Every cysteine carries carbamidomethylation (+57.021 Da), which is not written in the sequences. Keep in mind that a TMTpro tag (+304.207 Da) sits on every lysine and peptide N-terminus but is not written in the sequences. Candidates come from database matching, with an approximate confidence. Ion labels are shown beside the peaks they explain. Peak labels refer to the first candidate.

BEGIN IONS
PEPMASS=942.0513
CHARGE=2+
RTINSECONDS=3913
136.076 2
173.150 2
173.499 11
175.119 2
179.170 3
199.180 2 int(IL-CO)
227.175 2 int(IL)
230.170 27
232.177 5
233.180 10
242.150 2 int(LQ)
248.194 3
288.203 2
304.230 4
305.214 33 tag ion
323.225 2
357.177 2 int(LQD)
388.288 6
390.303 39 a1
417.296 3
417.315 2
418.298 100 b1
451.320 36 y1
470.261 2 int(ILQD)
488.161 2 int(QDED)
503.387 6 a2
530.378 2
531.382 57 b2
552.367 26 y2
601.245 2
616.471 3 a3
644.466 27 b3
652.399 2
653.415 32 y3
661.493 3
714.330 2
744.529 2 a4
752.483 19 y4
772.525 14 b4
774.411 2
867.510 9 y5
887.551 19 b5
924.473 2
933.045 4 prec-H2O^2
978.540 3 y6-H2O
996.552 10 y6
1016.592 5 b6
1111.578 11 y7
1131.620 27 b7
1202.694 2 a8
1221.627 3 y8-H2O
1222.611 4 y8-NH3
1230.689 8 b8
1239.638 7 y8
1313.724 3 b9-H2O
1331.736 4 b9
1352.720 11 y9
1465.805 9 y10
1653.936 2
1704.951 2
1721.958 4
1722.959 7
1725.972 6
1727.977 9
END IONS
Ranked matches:
1. IILQDEDVTTK - 0.99
PTMs: only the fixed ones
Error: -1.5 ppm
Bond coverage: 10 of 10
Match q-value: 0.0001
Protein match: Plexin-A1 (Plxna1, A0A8I6AGW9)
Residues: 1665-1675
Precursor neutral mass: 1882.088 Da
Order taken from the database: none

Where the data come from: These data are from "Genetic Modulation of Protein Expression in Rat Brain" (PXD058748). The biological source of the sample is Rattus norvegicus. Experimental condition: material: whole brain. Proteins were proteolysed with trypsin. Run on Orbitrap Fusion, fragmented with HCD.